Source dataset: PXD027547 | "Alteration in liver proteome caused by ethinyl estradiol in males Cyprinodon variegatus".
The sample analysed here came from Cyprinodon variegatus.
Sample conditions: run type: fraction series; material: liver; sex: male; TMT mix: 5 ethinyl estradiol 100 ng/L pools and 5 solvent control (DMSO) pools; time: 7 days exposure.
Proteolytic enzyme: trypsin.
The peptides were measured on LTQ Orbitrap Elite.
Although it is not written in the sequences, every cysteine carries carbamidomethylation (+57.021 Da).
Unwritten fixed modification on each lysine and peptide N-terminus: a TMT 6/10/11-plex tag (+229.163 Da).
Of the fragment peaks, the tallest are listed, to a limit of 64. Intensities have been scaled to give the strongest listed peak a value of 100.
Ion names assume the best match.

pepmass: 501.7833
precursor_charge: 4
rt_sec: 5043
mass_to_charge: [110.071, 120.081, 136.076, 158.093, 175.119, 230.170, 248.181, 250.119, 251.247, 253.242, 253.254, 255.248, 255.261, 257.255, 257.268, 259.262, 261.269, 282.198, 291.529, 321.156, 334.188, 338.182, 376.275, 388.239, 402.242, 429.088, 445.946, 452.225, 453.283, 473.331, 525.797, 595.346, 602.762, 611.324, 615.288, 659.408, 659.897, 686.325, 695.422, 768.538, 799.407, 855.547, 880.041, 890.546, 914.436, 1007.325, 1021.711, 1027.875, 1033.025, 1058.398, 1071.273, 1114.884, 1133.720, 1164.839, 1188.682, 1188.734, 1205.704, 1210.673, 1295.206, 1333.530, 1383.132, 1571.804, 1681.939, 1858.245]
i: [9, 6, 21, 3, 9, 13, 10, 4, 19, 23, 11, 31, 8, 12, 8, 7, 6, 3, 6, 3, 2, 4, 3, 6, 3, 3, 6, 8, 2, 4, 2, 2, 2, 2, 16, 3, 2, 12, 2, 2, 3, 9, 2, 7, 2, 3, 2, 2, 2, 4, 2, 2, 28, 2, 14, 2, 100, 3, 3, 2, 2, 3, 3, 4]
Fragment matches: 175.119 (y1) | 338.182 (y2) | 452.225 (y3) | 615.288 (y4) | 686.325 (y5) | 799.407 (y6) | 914.436 (y7) | 291.529 (b3+++) | 1205.704 (b6) | 659.897 (b7++) | 695.422 (b8++) | 158.093 (y1-NH3) | 321.156 (y2-NH3) | 855.547 (b3-NH3) | 1188.682 (b6-NH3) | 120.081 (imm F) | 136.076 (imm Y) | 230.170 (whole tag)
Putative peptide: RKEFADIAYNYR
Estimated probability: 99%
Modified residues: only the fixed ones | Formula: C86[13C]8H144N22[15N]2O24 | Calculated monoisotopic mass: 2003.0994 Da | Mass error: +2.3 ppm | Matched intensity: 46% | Backbone bonds with an ion: 8 of 11 | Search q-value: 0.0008 | Source protein: Phenylalanine-4-hydroxylase (A0A3Q2D4E9) | Residues: 183-194 | Measured neutral mass: 2003.104 Da